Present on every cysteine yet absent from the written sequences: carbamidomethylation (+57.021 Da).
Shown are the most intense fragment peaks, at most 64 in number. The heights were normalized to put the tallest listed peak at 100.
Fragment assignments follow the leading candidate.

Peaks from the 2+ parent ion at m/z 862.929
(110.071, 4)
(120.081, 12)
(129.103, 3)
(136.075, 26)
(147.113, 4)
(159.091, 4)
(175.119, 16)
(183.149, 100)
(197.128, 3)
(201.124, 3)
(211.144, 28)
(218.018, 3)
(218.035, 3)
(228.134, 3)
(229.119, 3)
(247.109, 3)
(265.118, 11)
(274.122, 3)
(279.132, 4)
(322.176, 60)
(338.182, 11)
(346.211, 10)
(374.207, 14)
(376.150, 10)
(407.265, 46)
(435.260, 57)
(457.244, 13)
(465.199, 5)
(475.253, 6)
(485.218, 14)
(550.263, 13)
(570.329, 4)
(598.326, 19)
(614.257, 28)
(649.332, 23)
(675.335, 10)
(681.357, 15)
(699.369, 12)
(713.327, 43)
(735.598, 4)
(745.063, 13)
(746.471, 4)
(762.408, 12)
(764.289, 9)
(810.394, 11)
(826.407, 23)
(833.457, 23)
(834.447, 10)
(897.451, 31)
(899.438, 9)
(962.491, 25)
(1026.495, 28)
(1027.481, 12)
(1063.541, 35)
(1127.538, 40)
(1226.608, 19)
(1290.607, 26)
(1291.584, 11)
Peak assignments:
175.12  y1
338.18  y2
485.22  y3
614.26  y4
713.33  y5
826.41  y6
897.45  y7
1026.50  y8
1127.54  y9
1290.61  y10
322.18  b3
435.26  b4
598.33  b5
699.37  b6
899.44  b8
550.26  y4-CH4SO
649.33  y5-CH4SO
833.46  y7-CH4SO
962.49  y8-CH4SO
1063.54  y9-CH4SO
1226.61  y10-CH4SO
681.36  b6-H2O
810.39  b7-H2O
197.13  a2
407.27  a4
570.33  a5
183.15  int LP-CO
201.12  int VE-CO
211.14  int LP
229.12  int VE
247.11  int YT-H2O
265.12  int YT
374.21  int PIY
465.20  int YTEA
475.25  int PIYT
675.34  int PIYTEA
136.08  immonium Y
Best match: (-17.03)-QLPIYTEAIVEM(+15.99)YR (confident)
Theoretical neutral mass: 1723.8491 Da
Explained intensity: 85%
Cleavages seen: 11 of 13
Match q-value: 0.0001
Protein match: Myosin-14 (Myh14, Q6URW6)
Measured neutral mass: 1723.843 Da

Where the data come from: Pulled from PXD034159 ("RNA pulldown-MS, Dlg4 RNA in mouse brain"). Taxon: Mus musculus. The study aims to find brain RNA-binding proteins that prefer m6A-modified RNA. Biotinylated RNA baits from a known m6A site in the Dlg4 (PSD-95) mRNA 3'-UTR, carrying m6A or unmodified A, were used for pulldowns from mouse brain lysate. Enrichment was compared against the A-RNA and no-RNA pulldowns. Recorded for this sample: material: brain lysate; extract: RNA pulldown eluate (biotin elution). The digest was prepared with trypsin. The measurements were made on Q Exactive HF.